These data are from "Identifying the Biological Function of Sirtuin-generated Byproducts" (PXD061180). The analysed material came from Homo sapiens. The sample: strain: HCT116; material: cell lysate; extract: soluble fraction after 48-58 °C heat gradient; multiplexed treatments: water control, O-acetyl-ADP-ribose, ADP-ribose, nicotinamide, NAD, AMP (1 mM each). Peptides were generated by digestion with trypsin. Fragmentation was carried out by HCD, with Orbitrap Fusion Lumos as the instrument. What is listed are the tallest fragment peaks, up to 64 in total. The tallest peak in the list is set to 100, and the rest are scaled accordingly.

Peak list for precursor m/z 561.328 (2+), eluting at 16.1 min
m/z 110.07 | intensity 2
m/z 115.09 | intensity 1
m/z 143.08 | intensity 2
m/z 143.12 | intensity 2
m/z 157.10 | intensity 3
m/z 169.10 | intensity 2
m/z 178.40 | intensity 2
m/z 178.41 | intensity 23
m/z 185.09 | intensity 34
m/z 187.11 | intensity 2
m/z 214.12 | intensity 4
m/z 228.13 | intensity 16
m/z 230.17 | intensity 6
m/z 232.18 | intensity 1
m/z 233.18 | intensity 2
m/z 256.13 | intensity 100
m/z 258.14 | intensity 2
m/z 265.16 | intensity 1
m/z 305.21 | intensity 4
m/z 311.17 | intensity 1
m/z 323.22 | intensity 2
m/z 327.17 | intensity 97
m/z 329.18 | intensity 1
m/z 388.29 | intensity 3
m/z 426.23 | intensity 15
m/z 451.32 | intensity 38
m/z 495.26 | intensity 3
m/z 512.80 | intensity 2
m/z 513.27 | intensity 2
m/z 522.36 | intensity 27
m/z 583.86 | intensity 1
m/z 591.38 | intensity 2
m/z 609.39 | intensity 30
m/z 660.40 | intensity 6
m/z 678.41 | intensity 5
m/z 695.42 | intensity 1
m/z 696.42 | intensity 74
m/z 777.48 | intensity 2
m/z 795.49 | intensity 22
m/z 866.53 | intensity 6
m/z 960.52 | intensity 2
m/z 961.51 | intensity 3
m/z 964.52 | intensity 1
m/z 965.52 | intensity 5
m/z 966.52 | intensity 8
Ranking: {"[+42.0106]-AAAAVSSAK[+304.2071]": "very strong, 99%"}
Chemical formula: C42[13C]7H85N11[15N]2O16
Monoisotopic mass: 1120.6413 Da
Explained intensity: 87%
Protein: 5-formyltetrahydrofolate cyclo-ligase (MTHFS, P49914)
Position in protein: 2-10
Neutral mass: 1120.641 Da
Order taken from the database: A1-A2
Identified fragments: {"b3": 256.13, "b4": 327.17, "y4": 696.42, "y1": 451.32, "b2": 185.09, "y3": 609.39, "y2": 522.36, "y5": 795.49, "a3": 228.13, "b5": 426.23, "y6": 866.53, "y4-H2O": 678.41, "tag ion": 305.21, "internal-AAA": 214.12, "b6-H2O": 495.26, "a2": 157.10, "internal-AVS": 258.14, "b6": 513.27, "y3-H2O": 591.38, "internal-VS": 187.11, "y5-H2O": 777.48, "internal-AA": 143.08, "internal-VS-H2O": 169.10, "internal-AA-CO": 115.09, "internal-AAVS": 329.18}